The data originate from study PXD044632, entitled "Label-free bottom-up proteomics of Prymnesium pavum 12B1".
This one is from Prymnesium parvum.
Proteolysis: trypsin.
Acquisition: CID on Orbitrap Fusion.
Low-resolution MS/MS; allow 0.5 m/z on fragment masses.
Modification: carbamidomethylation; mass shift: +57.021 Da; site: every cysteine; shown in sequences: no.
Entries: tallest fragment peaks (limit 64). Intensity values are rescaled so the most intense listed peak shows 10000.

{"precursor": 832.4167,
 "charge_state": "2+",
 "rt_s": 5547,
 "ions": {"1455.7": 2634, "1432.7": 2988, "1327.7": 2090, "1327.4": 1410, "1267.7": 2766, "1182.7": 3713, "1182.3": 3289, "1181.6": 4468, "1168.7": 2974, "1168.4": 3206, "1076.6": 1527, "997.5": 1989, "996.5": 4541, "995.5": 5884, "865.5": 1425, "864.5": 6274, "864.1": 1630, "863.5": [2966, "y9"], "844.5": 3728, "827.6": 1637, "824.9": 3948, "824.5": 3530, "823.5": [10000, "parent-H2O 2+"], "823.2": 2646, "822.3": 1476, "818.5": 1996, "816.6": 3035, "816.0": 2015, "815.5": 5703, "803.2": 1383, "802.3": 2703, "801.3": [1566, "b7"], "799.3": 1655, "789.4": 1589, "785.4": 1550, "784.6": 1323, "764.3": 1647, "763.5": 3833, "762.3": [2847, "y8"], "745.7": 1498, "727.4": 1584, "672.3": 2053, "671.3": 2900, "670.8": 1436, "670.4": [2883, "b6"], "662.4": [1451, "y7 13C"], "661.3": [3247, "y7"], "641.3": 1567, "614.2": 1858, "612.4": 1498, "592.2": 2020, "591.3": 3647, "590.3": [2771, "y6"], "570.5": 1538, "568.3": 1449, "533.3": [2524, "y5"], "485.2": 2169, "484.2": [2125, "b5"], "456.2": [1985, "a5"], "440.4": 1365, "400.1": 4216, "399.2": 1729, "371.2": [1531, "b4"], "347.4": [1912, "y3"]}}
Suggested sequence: LAEGLWMTTAGGEISK (firm)
Modified residues: none
Chemical formula: C73H118N18O24S
Calculated monoisotopic mass: 1662.8287 Da
Explained intensity: 22%
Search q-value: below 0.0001
Organism: Prymnesium parvum
Observed mass: 1662.819 Da